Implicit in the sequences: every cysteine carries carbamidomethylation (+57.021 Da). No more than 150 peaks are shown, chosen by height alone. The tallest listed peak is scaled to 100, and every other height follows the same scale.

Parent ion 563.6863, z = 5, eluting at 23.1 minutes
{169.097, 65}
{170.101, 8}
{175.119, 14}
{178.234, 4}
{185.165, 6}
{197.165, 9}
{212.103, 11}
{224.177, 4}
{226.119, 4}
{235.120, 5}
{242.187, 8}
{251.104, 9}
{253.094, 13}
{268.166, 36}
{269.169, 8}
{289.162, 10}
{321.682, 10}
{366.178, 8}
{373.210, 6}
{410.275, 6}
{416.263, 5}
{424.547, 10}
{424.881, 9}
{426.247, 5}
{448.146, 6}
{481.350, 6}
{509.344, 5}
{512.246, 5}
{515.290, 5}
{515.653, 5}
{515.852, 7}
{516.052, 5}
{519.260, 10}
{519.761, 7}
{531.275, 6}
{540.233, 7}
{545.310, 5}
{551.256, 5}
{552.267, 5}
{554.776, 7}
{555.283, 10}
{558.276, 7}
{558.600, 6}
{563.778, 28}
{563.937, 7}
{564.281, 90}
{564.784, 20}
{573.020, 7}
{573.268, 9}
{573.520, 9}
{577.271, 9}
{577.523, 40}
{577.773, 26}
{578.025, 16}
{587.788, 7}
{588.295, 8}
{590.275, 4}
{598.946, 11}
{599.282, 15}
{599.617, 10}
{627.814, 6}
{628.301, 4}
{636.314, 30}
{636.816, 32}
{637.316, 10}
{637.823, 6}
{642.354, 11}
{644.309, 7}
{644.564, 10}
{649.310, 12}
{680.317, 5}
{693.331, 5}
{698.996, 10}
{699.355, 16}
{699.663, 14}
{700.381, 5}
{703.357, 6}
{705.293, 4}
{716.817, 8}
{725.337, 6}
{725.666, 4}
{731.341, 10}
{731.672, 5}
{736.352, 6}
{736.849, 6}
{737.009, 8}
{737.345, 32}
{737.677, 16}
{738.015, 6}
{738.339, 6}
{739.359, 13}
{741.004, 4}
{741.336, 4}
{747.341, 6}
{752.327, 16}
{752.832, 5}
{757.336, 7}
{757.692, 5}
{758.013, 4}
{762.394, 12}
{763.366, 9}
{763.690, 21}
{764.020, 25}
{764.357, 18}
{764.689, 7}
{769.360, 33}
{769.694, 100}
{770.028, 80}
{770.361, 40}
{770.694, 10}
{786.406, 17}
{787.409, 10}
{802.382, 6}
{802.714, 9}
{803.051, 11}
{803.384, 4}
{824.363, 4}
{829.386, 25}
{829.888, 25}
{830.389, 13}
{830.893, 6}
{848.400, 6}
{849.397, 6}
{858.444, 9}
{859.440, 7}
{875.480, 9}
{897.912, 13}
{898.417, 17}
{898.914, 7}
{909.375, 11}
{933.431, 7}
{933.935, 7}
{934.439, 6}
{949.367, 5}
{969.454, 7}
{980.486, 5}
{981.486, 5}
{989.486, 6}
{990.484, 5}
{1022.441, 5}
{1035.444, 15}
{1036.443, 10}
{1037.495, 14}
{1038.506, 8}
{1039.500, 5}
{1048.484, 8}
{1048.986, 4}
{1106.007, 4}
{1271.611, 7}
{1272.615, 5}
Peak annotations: 175.119: y(1) | 224.177: b(2)-H2O | 242.187: b(2) | 268.166: internal PAV | 269.169: internal PAV M+1 | 321.682: y(5) 2+ | 410.275: b(4) | 416.263: y(3) | 424.547: y(12) 3+ | 424.881: y(12) 3+ M+1 | 481.350: a(5) | 509.344: b(5) | 512.246: internal PNGTAA | 519.260: y(10) 2+ | 519.761: y(10) 2+ M+1 | 545.310: y(4) | 587.788: y(11) 2+ | 588.295: y(11) 2+ M+1 | 598.946: y(17) 3+ | 599.282: y(17) 3+ M+1 | 599.617: y(17) 3+ M+2 | 627.814: y(12)-NH3 2+ | 636.314: y(12) 2+ | 636.816: y(12) 2+ M+1 | 637.316: y(12) 2+ M+2 | 637.823: y(12) 2+ M+3 | 642.354: y(5) | 698.996: y(21) 3+ | 699.355: b(15)-NH3 2+ | 736.352: y(14) 2+ | 736.849: y(14) 2+ M+1 | 737.009: y(22) 3+ | 769.360: y(23) 3+ | 786.406: y(7) | 787.409: y(7) M+1 | 802.382: y(24) 3+ | 802.714: y(24) 3+ M+1 | 803.051: y(24) 3+ M+2 | 803.384: y(24) 3+ M+3 | 829.386: y(16) 2+ | 829.888: y(16) 2+ M+1 | 830.389: y(16) 2+ M+2 | 830.893: y(16) 2+ M+3 | 897.912: y(17) 2+ | 898.417: y(17) 2+ M+1 | 898.914: y(17) 2+ M+2 | 933.431: y(18) 2+ | 933.935: y(18) 2+ M+1 | 934.439: y(18) 2+ M+2 | 980.486: y(9) | 981.486: y(9) M+1 | 1037.495: y(10) | 1038.506: y(10) M+1 | 1271.611: y(12) | 1272.615: y(12) M+1
Ranking:
  KIPAVPNGTAAHGEAEPHGGHSGPELQR, probability 99%
PTMs: none
Formula: C120H188N40O39
Error: -0.2 ppm
Explained intensity: 34%
Cleavages seen: 18 of 27
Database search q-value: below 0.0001
Protein's organism: Mus musculus
Neutral mass: 2813.395 Da

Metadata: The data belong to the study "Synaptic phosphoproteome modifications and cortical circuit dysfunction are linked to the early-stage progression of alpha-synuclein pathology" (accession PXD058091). Sample species: Mus musculus. Sample details: strain: C57; material: sensorimotor cortex homogenate; treatment: alpha-synuclein preformed fibrils; time: 3 months post-injection; extract: phosphopeptide enrichment (PolyMAC). Peptides were produced with trypsin as the protease. Acquisition: HCD on Orbitrap Fusion Lumos.